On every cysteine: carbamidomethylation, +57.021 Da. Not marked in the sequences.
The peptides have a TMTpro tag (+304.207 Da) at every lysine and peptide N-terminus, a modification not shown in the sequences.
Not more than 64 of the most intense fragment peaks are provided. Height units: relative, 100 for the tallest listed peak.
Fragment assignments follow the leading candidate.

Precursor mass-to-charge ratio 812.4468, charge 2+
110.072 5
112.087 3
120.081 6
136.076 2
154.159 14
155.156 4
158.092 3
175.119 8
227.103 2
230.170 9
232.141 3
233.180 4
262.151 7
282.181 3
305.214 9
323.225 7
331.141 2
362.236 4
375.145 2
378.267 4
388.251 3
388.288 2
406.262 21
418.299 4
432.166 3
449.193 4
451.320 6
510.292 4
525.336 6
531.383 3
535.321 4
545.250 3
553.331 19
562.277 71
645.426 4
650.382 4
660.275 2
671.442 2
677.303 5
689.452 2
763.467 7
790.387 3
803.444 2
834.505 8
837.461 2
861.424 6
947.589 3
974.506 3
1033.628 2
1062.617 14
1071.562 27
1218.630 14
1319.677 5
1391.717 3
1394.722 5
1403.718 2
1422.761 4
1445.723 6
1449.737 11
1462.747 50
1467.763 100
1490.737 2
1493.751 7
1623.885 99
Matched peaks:
* 112.087 = immonium R-NH3
* 120.081 = immonium F
* 158.092 = y(1)-NH3+
* 175.119 = y(1)+
* 232.141 = y(2)+
* 282.181 = int PLA
* 305.214 = whole tag
* 331.141 = int LGC
* 375.145 = y(3)-NH3+
* 378.267 = a(1)+
* 406.262 = b(1)+
* 432.166 = y(4)-NH3+
* 449.193 = y(4)+
* 510.292 = int PLALD
* 525.336 = a(2)+
* 535.321 = b(2)-H2O+
* 545.250 = y(5)-NH3+
* 553.331 = b(2)+
* 562.277 = y(5)+
* 650.382 = b(3)+
* 660.275 = y(6)-NH3+
* 677.303 = y(6)+
* 763.467 = b(4)+
* 790.387 = y(7)+
* 803.444 = prec-H2O++
* 834.505 = b(5)+
* 861.424 = y(8)+
* 947.589 = b(6)+
* 974.506 = y(9)+
* 1062.617 = b(7)+
* 1071.562 = y(10)+
* 1218.630 = y(11)+
* 1623.885 = prec+
Possible sequences:
1. TFPLALDLGCGR [almost certain]
Formula: C66[13C]7H119N17[15N]2O20S | Theoretical neutral mass: 1622.8775 Da | Mass error: +1.0 ppm | Intensity explained: 57% | Backbone bonds with an ion: 10 of 11 | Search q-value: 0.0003 | Protein match: Arginine-hydroxylase NDUFAF5, mitochondrial (NDUFAF5, A0A9F2N711) | Species: Python bivittatus | Observed mass: 1622.879 Da | Order taken from the database: G9-C10

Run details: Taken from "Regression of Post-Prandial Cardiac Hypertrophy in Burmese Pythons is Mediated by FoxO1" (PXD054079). Material from Python bivittatus was analysed. Recorded for this sample: material: heart ventricle tissue; mixed: pooled feeding timepoints (TMT multiplex). Enzymatic digestion was performed using trypsin. Analysis was carried out on Q Exactive HF-X. Fragment m/z values are singly charged equivalents where a charge could be assigned, and as recorded otherwise.